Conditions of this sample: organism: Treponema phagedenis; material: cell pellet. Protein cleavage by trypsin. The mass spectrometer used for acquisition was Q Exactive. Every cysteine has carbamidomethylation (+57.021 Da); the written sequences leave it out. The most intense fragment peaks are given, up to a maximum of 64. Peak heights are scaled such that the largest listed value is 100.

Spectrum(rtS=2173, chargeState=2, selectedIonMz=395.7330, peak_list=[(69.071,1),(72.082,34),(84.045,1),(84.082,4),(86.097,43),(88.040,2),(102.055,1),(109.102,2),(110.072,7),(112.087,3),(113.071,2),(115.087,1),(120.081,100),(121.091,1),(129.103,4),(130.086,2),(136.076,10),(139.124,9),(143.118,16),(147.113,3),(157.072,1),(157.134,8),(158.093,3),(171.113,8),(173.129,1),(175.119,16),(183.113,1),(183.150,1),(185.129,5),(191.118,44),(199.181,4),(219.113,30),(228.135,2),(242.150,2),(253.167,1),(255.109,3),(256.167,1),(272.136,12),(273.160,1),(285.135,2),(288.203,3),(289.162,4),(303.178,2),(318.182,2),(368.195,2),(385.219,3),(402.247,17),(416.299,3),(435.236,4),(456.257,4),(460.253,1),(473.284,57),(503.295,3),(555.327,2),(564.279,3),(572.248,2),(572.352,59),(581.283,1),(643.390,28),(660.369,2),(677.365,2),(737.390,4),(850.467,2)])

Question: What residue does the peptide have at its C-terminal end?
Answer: Arginine [R].

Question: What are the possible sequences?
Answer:
1) FAVAINR, almost certain

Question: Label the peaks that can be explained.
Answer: y1 (175.119) | y2 (289.162) | y3 (402.247) | y4 (473.284) | y5 (572.352) | y6 (643.390) | b2 (219.113) | b3 (318.182) | y1-NH3 (158.093) | y2-NH3 (272.136) | y3-NH3 (385.219) | y4-NH3 (456.257) | y5-NH3 (555.327) | a2 (191.118) | int AV-CO (143.118) | int AI-CO (157.134) | int AV (171.113) | int AI (185.129) | int IN (228.135) | int AVA (242.150) | imm. V (72.082) | imm. L/I (86.097) | imm. R-NH3 (112.087) | imm. F (120.081)

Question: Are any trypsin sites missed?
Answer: No missed cleavages.

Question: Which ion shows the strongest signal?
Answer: The m/z 120.081 peak is imm. F, meaning the immonium ion of phenylalanine.